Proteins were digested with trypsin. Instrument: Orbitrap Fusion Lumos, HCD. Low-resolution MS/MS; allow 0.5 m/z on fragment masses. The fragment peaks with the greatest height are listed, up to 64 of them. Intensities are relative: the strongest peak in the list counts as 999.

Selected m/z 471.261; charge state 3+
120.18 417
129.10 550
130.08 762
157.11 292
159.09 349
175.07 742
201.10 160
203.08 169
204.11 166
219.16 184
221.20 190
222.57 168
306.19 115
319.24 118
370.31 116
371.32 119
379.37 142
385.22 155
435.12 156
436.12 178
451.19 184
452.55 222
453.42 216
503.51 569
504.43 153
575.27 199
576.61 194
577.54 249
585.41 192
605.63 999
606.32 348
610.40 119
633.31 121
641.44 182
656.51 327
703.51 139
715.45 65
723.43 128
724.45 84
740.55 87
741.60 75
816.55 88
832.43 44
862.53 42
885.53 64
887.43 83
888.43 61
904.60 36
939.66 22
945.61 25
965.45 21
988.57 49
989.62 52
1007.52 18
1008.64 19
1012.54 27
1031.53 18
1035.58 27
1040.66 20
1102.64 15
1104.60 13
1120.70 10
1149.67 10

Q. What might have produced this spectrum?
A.
1. TTGFTFVVDRLR	0.99

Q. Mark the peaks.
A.
- Imm-F, 120.18
- y1-H2O+, 157.11
- y1+ or a2+, 175.07
- b2+, 203.08
- y3++, 222.57
- b6-H2O++, 319.24
- y6-H2O++, 370.31
- y6++, 379.37
- y9+++, 385.22
- y8++, 503.51
- y10++, 605.63
- b11-H2O++, 610.40
- y5-NH3+, 641.44
- y7+, 904.60
- y8-NH3+, 988.57

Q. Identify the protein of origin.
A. Lysocardiolipin acyltransferase 1 (Lclat1, Q3UN02), residues 197 to 208.

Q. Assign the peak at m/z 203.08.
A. The ion b2+ accounts for m/z 203.08: the first 2 residues (TT), charge 1+.

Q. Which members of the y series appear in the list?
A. y3, y6, y7, y8, y9 and y10.

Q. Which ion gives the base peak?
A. m/z 605.63 is due to y10++, that is, the last 10 residues (GFTFVVDRLR), charge 2+.